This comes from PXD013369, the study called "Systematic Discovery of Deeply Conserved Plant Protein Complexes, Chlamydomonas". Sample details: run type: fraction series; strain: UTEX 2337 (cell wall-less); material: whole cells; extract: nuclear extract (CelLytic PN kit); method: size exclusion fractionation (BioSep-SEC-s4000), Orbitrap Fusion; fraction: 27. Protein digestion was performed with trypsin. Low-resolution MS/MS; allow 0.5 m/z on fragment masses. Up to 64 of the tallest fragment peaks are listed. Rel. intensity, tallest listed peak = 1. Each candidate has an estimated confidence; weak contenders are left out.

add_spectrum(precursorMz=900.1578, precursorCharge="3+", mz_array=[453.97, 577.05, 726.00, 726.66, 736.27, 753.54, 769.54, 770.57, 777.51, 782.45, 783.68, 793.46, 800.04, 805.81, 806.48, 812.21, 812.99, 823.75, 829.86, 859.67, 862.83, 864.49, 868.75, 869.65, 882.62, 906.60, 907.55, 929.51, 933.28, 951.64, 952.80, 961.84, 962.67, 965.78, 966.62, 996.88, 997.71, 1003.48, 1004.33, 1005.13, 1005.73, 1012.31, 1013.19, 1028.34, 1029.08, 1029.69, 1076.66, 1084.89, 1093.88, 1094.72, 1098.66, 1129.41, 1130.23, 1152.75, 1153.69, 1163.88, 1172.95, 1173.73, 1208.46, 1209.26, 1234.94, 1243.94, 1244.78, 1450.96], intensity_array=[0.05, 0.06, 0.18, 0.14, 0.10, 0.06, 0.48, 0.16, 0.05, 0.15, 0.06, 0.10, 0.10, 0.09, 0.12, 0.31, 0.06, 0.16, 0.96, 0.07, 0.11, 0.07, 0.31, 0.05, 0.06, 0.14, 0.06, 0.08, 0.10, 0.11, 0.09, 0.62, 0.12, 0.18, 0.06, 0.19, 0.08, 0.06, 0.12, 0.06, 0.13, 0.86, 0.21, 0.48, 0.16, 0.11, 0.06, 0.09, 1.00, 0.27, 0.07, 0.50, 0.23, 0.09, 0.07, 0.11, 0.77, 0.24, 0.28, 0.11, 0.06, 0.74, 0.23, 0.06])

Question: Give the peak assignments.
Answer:
y7: 769.54
y8: 906.60
y8++: 453.97
y9: 1005.73
y10: 1152.75
y10++: 577.05
y13: 1450.96
y13++: 726.00
y15++: 812.21
y16++: 868.75
y17++: 933.28
y18++: 961.84
y19++: 1012.31
y20++: 1093.88
y21++: 1129.41
y22++: 1172.95
y22+++: 782.45
y23++: 1208.46
y23+++: 805.81
y24++: 1243.94
y24+++: 829.86
y25+++: 862.83
b8: 777.51
b11: 1076.66
b19++: 965.78
y16-H2O++: 859.67
a9: 806.48
b23++ or y22-H2O++: 1163.88
y7 isotope: 770.57
y8 isotope: 907.55
y10 isotope: 1153.69

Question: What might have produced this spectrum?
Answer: LVAASAYTGEIGDGKIFVHPVAEVVR
Estimated confidence: high

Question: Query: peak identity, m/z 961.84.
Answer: Assignment for m/z 961.84: y18++, i.e. the last 18 residues (GEIGDGKIFVHPVAEVVR), charge 2+.

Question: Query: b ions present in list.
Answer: b8, b11 and b19.